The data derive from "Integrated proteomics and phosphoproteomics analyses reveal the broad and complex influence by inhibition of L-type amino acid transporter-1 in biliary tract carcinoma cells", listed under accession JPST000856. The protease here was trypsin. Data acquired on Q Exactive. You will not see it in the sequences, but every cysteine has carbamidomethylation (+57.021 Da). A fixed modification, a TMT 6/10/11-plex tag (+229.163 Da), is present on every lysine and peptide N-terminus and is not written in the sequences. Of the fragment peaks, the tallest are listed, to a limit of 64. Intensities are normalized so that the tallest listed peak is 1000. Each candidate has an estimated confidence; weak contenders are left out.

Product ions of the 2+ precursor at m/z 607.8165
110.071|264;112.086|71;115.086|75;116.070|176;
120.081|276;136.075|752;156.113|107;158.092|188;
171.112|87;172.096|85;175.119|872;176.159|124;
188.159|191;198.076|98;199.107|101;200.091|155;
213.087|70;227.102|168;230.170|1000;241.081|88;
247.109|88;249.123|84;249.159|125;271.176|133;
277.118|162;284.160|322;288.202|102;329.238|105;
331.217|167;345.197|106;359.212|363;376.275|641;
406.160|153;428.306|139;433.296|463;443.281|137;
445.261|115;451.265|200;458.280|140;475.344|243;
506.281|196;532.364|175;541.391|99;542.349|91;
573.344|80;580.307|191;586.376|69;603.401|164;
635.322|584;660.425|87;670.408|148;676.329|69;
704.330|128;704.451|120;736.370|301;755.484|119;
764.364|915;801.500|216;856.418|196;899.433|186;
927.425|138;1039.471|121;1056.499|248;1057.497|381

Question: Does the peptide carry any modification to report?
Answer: None to report.

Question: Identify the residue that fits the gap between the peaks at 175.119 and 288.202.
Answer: The distance between the peaks is 113.083, which fits the residue mass of leucine or isoleucine (L/I), 113.084.

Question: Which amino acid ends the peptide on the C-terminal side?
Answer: Arginine, written R.

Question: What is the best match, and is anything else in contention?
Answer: EFEEYIR
Confidence: 0.99

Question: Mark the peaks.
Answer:
230.170: whole tag
764.364: b4
175.119: y1
136.075: imm(Y)
635.322: b3
359.212: b1
736.370: a4
120.081: imm(F)
451.265: y3
856.418: y6
506.281: b2
580.307: y4
158.092: y1-NH3
899.433: a5
331.217: a1
406.160: FEE internal
927.425: b5
271.176: y2-NH3
288.202: y2
112.086: imm(R-NH3)

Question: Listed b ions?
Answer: b1, b2, b3, b4 and b5.

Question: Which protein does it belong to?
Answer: Transcription elongation regulator 1 (TCERG1, O14776), residues 1003 to 1009.

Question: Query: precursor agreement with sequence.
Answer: +0.2 ppm, based on a calculated m/z of 607.8164.